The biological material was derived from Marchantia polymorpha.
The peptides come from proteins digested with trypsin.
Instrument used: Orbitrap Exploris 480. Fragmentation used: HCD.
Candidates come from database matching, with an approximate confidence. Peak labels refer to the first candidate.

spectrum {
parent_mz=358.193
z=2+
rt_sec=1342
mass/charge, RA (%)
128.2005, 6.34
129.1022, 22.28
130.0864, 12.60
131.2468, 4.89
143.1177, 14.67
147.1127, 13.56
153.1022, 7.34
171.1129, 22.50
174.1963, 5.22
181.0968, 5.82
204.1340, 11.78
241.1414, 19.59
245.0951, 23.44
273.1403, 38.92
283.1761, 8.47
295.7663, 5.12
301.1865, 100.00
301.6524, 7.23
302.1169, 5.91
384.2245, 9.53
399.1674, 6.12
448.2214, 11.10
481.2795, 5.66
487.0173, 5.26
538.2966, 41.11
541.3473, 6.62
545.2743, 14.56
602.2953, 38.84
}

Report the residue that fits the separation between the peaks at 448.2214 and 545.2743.
The residue matching the gap of 97.0529 is proline (P), residue mass 97.0528.

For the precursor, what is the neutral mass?
714.371 Da [(m/z − 1.00728) × 2].

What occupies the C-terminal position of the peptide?
The residue is lysine (K).

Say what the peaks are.
129.10 (y1-H2O+); 130.09 (y1-NH3+); 143.12 (a2+); 147.11 (y1+); 153.10 (b2-H2O+); 171.11 (b2+); 204.13 (y2+); 241.14 (y5-CH4SO++); 245.10 (int PM[Oxidation]); 273.14 (y5++); 283.18 (y3-H2O+); 301.19 (y3+); 301.65 (y6++); 302.12 (int GPM[Oxidation]); 384.22 (y4-CH4SO+); 399.17 (int GPM[Oxidation]P); 448.22 (y4+); 481.28 (y5-CH4SO+); 538.30 (y6-CH4SO+); 545.27 (y5+); 602.30 (y6+)

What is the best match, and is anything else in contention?
LGPM[Oxidation]PGK
Certainty: high, 99%
Alternatives: none in contention

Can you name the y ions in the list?
y1, y2, y3, y4, y5 and y6.

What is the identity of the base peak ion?
m/z 301.1865: y3+, the last 3 residues (PGK), charge 1+.